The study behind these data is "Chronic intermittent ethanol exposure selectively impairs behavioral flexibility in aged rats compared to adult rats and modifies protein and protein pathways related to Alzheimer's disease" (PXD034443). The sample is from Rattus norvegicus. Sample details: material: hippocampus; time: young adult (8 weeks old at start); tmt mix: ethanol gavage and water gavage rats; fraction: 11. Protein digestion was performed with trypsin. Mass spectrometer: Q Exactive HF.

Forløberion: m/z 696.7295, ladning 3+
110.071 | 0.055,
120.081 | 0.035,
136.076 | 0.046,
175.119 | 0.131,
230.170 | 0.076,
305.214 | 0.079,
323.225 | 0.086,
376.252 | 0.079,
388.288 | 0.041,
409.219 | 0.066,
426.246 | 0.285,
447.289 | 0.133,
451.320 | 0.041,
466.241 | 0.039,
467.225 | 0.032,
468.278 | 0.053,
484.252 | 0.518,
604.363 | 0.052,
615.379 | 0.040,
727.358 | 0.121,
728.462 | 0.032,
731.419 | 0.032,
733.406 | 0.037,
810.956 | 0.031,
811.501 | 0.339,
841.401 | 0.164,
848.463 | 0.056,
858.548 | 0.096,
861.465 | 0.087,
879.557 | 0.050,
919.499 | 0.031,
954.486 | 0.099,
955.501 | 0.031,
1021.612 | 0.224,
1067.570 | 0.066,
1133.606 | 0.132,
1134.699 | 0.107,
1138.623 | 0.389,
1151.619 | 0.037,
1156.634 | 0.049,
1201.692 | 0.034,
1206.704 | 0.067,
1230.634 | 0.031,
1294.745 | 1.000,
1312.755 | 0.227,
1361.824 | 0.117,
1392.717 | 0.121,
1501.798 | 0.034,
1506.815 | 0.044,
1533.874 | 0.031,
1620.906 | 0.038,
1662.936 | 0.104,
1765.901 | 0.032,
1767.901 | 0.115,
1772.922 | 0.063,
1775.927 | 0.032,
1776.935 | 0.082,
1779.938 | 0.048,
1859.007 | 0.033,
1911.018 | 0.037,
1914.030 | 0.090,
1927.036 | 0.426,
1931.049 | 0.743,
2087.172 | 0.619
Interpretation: [TMTpro]-YSGDNLIYK[TMTpro]PPGR
Assignment confidence: almost certain, 99%
Formula: C83[13C]14H152N20[15N]4O26
Calculated monoisotopic mass: 2087.1661 Da
Explained intensity: 23%
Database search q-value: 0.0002
Protein: Endoplasmic reticulum resident protein 44 (Erp44, A6KJF6)
Protein positions: 204-216
Organism: Rattus norvegicus
Precursor neutral mass: 2087.167 Da
Stretches of unproven order: G3-D4, P10-G12
Interpreted peaks: 136.076 immonium Y; 175.119 y1; 305.214 cleaved tag; 409.219 y4-NH3; 426.246 y4; 468.278 b1; 727.358 b4; 810.956 y12^2; 841.401 b5; 858.548 y5; 954.486 b6; 1021.612 y6; 1067.570 b7; 1134.699 y7; 1230.634 b8; 1361.824 y9; 1533.874 y11; 1620.906 y12; 1662.936 b9